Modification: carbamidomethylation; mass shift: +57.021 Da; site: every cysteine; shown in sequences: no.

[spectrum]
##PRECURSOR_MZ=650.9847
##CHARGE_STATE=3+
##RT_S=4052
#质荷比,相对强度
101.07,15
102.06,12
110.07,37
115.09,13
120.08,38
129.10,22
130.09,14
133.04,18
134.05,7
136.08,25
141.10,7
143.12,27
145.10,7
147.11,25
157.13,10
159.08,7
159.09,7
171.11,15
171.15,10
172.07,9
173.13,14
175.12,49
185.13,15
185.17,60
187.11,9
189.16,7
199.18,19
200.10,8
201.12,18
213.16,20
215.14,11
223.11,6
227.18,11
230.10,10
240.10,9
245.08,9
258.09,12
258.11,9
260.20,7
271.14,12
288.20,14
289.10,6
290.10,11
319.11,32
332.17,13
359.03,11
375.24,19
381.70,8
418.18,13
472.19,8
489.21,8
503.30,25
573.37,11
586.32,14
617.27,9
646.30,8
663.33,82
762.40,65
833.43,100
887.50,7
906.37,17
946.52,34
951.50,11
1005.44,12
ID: GNM[Oxidation]VAQSSDVIAVCQSLR
ID confidence: 99%
Modified residues: oxidation on M3
Formula: C78H135N25O29S2
Calculated mass: 1949.9299 Da
Precursor mass error: +1.2 ppm
Explained intensity: 65%
Bond coverage: 14 of 17
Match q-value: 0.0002
Taxon: Homo sapiens
Order not fixed by the main ion series: G1-N2, S7-D9
Ion assignments:
imm. Q: 101.07
imm. C(cam): 133.04
VA-CO internal: 143.12
IA-CO internal: 157.13
VA internal: 171.11
b2: 172.07
SL-CO internal: 173.13
y1: 175.12
IA internal: 185.13
VI-CO internal: 185.17
AQ internal: 200.10
SL internal: 201.12
VI internal: 213.16
y2: 288.20
CQ internal: 289.10
SSD internal: 290.10
b3: 319.11
y5++: 332.17
y3: 375.24
y6++: 381.70
b4: 418.18
b5-NH3: 472.19
b5: 489.21
y4: 503.30
b6: 617.27
y5-NH3: 646.30
y5: 663.33
y6: 762.40
y7: 833.43
b9: 906.37
y8: 946.52
b10: 1005.44

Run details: The sample was prepared from Homo sapiens. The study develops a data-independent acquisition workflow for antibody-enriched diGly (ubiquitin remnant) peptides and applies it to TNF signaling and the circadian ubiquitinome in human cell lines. Lysis in SDC buffer, reduction/alkylation, trypsin/LysC digestion; basic reversed-phase fractionation into 96 fractions concatenated into pools; K-ε-GG antibody diGly enrichment; nanoLC (50 cm C18) on Q Exactive HF-X, DDA Top12 HCD for library. Experimental condition: strain: U2OS; material: cells; treatment: MG132 (proteasome inhibitor); dose: 10 µM; time: 4 h; medium: DMEM with 10% fetal bovine serum; extract: diGly (K-ε-GG) antibody enrichment; fraction: pool P1. The peptides come from proteins digested with trypsin. Fragmentation: HCD.